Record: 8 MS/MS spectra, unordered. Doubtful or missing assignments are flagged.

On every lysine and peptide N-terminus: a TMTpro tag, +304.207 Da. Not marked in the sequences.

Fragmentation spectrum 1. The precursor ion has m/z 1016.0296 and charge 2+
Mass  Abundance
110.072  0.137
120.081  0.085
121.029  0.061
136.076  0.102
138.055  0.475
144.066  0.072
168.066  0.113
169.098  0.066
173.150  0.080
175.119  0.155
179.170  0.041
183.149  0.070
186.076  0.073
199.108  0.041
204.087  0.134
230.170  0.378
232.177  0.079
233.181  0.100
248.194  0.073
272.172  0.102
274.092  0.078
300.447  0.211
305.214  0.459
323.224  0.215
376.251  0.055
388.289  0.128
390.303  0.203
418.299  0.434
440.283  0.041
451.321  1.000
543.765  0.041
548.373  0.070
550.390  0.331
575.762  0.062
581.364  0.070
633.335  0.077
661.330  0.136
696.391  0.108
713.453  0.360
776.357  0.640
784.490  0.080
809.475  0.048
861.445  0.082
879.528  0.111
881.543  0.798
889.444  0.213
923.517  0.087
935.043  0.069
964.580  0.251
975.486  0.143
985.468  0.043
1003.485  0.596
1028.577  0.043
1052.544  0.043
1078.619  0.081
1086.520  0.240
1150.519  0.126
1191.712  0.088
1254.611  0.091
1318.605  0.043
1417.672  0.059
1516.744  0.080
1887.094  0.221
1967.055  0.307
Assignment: LY[+79.9663]DLNM[+15.9949]PAYVK
ID confidence: secure
Modifications: phosphorylation on Y2 and oxidation on M6 | Elemental formula: C78[13C]14H146N15[15N]4O27PS | Theoretical neutral mass: 2030.0445 Da | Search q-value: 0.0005 | Species: Homo sapiens | Residues whose order the peaks leave open: none
Peaks accounted for: immonium Y 136.076, PA internal 169.098, cleaved tag 305.214, a1 390.303, b1 418.299, y1 451.321, y2 550.390, a2 633.335, b2 661.330, y3 713.453, b3 776.357, y4 784.490, a4 861.445, y5 881.543, b4 889.444, y6-64 964.580, a5 975.486, b5-18 985.468, b5 1003.485, y6 1028.577, y7-64 1078.619, b6-64 1086.520, b6 1150.519, y8-64 1191.712, b8-64 1254.611, b8 1318.605, b9-64 1417.672, b10-64 1516.744

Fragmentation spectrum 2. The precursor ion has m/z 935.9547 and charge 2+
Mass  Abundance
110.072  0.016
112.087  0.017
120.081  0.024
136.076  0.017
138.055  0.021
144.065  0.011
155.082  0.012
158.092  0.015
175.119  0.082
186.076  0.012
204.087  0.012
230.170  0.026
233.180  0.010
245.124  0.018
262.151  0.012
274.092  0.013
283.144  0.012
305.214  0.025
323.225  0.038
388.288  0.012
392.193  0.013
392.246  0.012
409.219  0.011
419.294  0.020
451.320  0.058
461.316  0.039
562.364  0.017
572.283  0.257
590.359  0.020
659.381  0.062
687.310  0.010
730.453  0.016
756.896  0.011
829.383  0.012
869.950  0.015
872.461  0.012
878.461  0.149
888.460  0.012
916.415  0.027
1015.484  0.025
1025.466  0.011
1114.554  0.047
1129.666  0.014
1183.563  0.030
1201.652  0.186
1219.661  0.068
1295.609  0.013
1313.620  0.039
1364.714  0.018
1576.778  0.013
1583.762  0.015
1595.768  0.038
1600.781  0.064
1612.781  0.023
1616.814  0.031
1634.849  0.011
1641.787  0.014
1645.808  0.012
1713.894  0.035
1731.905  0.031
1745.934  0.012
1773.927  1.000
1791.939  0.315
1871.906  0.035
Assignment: RES[+79.9663]VVSAADYFSR
ID confidence: secure
Modifications: phosphorylation on S3 | Elemental formula: C72[13C]7H125N20[15N]2O28P | Theoretical neutral mass: 1869.8947 Da | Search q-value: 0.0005 | Species: Homo sapiens | Residues whose order the peaks leave open: none
Peaks accounted for: immonium R-17 112.087, immonium F 120.081, immonium Y 136.076, y1-17 158.092, y1 175.119, y2-17 245.124, y2 262.151, cleaved tag 305.214, y3-17 392.193, y3 409.219, b1 461.316, a2 562.364, y4 572.283, b2 590.359, b3-98 659.381, y5 687.310, y7 829.383, y8 916.415, y9 1015.484, y10 1114.554, b9-98 1201.652, b10-98 1364.714

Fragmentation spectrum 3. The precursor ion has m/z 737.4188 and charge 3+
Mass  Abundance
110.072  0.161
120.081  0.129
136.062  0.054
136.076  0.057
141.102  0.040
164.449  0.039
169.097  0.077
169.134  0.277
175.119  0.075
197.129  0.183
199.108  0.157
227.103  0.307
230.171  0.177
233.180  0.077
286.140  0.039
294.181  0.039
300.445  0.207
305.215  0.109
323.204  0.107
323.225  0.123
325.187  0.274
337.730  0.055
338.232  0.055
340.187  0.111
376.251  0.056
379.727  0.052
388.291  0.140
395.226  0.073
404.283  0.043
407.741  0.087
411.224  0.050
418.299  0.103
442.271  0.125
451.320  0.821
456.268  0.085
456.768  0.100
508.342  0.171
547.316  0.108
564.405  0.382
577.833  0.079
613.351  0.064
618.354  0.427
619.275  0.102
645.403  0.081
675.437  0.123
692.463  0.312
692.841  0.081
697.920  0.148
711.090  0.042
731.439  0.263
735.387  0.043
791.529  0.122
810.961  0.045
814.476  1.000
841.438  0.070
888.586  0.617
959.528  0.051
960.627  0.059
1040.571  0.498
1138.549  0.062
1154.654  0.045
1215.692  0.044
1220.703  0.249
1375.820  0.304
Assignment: AGNALT[+79.9663]PELAPVQIK
ID confidence: secure
Modifications: phosphorylation on T6 | Elemental formula: C84[13C]14H167N20[15N]4O30P | Theoretical neutral mass: 2209.2369 Da | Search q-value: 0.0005 | Species: Homo sapiens | Residues whose order the peaks leave open: G2-N3, T6-E8, L9-A10
Peaks accounted for: AP-28 internal 141.102, AP internal 169.097, PV-28 internal 169.134, PV internal 197.129, PE-28 internal 199.108, PE internal 227.103, cleaved tag 305.215, PVQ internal 325.187, PEL internal 340.187, b1 376.251, PELA internal 411.224, y1 451.320, b3 547.316, y2 564.405, b4 618.354, y3-17 675.437, y3 692.463, b5 731.439, y4 791.529, b6-98 814.476, y5 888.586, b8-98 1040.571, b8 1138.549

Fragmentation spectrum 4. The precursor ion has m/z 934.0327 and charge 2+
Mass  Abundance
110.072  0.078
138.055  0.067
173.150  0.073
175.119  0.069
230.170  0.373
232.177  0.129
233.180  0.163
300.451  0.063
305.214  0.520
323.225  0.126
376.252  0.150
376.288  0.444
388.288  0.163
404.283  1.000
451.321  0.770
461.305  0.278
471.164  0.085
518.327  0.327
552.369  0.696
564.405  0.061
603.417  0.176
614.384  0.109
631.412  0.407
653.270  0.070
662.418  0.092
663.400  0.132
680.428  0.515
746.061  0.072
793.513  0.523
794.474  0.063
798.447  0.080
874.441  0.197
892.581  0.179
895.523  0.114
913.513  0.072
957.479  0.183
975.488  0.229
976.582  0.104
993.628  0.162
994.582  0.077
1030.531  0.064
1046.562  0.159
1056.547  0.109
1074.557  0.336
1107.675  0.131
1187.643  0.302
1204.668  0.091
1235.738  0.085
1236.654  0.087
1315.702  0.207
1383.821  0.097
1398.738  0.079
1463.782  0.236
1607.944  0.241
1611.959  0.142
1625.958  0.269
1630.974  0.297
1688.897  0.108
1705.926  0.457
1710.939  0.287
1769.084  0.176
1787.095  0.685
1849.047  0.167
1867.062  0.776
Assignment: VGGIY[+79.9663]TVLQTK
ID confidence: probable
Other possibilities: VGGIY[+79.9663]TVIQTK (outside chance)
The I/L forms fit the peaks equally well.
Modifications: phosphorylation on Y5 | Elemental formula: C70[13C]14H142N15[15N]4O25P | Theoretical neutral mass: 1866.0513 Da | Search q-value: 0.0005 | Residues whose order the peaks leave open: none
Peaks accounted for, taking the likeliest candidate: cleaved tag 305.214, a1 376.288, b1 404.283, y1 451.321, b2 461.305, GGIY[+79.9663] internal 471.164, b3 518.327, y2 552.369, a4 603.417, b4 631.412, y3-18 662.418, y3-17 663.400, y3 680.428, y4 793.513, b5 874.441, y5 892.581, b6-18 957.479, b6 975.488, y6 993.628, a7 1046.562, b7-18 1056.547, b7 1074.557, b8 1187.643, y7 1236.654, b9 1315.702, b10-18 1398.738, y10 1463.782, precursor 1867.062

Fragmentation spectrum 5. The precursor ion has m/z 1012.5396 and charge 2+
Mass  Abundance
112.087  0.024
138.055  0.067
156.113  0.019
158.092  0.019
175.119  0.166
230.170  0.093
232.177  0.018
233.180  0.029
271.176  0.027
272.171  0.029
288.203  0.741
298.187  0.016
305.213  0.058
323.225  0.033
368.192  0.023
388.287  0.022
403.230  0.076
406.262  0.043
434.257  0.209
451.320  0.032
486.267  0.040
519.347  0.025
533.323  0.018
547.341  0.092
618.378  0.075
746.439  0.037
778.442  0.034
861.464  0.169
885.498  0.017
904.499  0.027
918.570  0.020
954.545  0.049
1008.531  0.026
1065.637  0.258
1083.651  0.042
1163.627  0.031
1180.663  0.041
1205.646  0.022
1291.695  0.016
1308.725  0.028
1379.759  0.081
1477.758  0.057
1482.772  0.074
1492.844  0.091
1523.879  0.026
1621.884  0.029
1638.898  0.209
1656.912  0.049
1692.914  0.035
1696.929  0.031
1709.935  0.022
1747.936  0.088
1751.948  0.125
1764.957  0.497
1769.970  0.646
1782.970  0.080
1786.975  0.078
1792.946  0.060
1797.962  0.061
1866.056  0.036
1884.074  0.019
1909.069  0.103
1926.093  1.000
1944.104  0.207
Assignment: EIAQDFKT[+79.9663]DLR
ID confidence: secure
Modifications: phosphorylation on T8 | Elemental formula: C74[13C]14H145N18[15N]4O29P | Theoretical neutral mass: 2023.0637 Da | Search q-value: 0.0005 | Residues whose order the peaks leave open: K7-T8
Peaks accounted for: immonium R-17 112.087, y1-17 158.092, y1 175.119, y2-17 271.176, y2 288.203, cleaved tag 305.213, y3 403.230, a1 406.262, b1 434.257, y4-98 486.267, a2 519.347, y6-98(2+) 533.323, b2 547.341, b3 618.378, b4 746.439, b5 861.464, y5-98 918.570, b6 1008.531, y6-98 1065.637, y7-98 1180.663, y8-98 1308.725, y9-98 1379.759, y10-98 1492.844, b8-98 1523.879, b9-98 1638.898

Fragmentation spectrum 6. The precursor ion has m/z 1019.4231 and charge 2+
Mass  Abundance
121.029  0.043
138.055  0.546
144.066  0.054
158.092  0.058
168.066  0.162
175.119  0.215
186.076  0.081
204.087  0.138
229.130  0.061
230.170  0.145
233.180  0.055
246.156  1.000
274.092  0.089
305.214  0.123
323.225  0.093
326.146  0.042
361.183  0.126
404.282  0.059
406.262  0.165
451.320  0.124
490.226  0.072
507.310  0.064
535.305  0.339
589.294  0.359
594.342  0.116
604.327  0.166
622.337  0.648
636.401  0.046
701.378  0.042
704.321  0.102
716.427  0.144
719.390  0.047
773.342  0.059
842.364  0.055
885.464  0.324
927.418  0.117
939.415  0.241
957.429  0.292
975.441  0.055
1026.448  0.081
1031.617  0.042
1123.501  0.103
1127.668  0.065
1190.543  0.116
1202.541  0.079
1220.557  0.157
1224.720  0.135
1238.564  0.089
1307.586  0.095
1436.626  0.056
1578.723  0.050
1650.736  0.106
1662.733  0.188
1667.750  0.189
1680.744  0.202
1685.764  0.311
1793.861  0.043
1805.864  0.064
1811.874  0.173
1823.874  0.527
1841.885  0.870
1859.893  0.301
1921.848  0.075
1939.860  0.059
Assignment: TESPPS[+79.9663]PSS[+79.9663]DVEDAR
ID confidence: probable
Other possibilities: TESPPS[+79.9663]PS[+79.9663]SDVEDAR (outside chance)
The doubt is over which residue is modified.
Modifications: phosphorylation on S6 and phosphorylation on S9 | Elemental formula: C71[13C]7H127N19[15N]2O38P2 | Theoretical neutral mass: 2036.8302 Da | Species: Homo sapiens | Residues whose order the peaks leave open: P5-S9
Peaks accounted for, taking the likeliest candidate: y1-17 158.092, y1 175.119, y2-17 229.130, y2 246.156, cleaved tag 305.214, y3 361.183, b1 406.262, y4 490.226, a2 507.310, b2 535.305, y5 589.294, a3 594.342, b3-18 604.327, b3 622.337, b4-18 701.378, y6 704.321, b4 719.390, y7-98 773.342, b6-98 885.464, y9-98 957.429

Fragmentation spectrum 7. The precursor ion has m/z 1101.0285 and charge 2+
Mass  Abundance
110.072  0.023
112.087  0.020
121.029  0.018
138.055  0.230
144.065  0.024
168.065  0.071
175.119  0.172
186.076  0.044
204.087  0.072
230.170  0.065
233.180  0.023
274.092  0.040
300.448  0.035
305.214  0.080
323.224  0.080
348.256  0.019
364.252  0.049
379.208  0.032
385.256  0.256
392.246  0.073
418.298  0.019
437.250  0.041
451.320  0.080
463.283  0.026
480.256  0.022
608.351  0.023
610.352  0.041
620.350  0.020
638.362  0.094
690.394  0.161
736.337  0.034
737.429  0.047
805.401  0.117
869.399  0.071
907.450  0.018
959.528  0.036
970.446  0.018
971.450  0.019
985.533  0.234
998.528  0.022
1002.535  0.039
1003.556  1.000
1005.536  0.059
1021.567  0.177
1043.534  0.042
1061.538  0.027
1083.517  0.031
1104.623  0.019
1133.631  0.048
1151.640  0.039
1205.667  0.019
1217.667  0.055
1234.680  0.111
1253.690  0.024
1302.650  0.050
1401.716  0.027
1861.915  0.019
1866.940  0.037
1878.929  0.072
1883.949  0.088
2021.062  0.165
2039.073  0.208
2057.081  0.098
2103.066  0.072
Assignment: SM[+15.9949]GTGDTPGLEVPSS[+79.9663]PLR
ID confidence: favoured
Other possibilities: SM[+15.9949]GTGDTPGLEVPS[+79.9663]SPLR (outside chance)
The doubt is over which residue is modified.
Species: Homo sapiens
Peaks accounted for, taking the likeliest candidate: immonium R-17 112.087, y1 175.119, cleaved tag 305.214, a1 364.252, y3 385.256, b1 392.246, y6-98 638.362, y6 736.337, y7-98 737.429, b6-64 805.401, b6 869.399, b7 970.446, b7 M+1 971.450, y11-98 1133.631, y12-98 1234.680, b11-64 1302.650, b12-64 1401.716

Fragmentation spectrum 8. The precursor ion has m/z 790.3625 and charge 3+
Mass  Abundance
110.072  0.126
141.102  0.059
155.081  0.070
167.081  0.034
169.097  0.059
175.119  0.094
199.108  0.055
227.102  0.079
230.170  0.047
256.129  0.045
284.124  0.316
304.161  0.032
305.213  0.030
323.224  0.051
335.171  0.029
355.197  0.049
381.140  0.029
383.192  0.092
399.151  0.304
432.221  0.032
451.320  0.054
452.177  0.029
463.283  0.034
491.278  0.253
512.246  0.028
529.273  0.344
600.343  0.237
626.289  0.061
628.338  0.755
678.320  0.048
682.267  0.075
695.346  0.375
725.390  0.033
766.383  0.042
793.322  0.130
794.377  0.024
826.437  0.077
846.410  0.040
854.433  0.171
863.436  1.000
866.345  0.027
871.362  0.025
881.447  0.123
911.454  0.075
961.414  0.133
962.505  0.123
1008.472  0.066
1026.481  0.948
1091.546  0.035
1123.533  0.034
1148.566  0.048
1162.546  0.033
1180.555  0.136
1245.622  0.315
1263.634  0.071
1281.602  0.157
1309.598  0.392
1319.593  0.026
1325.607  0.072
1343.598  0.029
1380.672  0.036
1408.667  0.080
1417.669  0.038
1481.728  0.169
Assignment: GEHPEGDPGEVPAPS[+79.9663]PQER
ID confidence: secure
Modifications: phosphorylation on S15 | Elemental formula: C91[13C]7H151N26[15N]2O38P | Theoretical neutral mass: 2368.0657 Da | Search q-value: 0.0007 | Species: Homo sapiens | Residues whose order the peaks leave open: G1-E2, P12-A13, P14-S15
Peaks accounted for: immonium H 110.072, PA-28 internal 141.102, PG internal 155.081, PA internal 169.097, y1 175.119, PE-28 internal 199.108, PE internal 227.102, PEG internal 284.124, y2 304.161, cleaved tag 305.213, PGEV internal 383.192, PEGD internal 399.151, y3 432.221, a2 463.283, b2 491.278, y4-17 512.246, y4 529.273, a3 600.343, b3 628.338, y6-98 695.346, b4 725.390, y7-98 766.383, y6 793.322, a5 826.437, b5 854.433, y8-98 863.436, b6 911.454, y8 961.414, y9-98 962.505, b7-18 1008.472, b7 1026.481, y10-98 1091.546, b8 1123.533, y11-98 1148.566, b9-18 1162.546, b9 1180.555, y12-98 1245.622, a10 1281.602, b10 1309.598, y12 1343.598, a11 1380.672, b11 1408.667, y14-98 1417.669

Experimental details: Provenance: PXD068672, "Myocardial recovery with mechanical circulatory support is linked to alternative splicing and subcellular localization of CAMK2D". The origin of the sample is Homo sapiens. Digestion enzyme: trypsin. Acquisition was done on Q Exactive HF-X. Processing: isotope clusters collapsed and converted to charge 1; other peaks left as measured.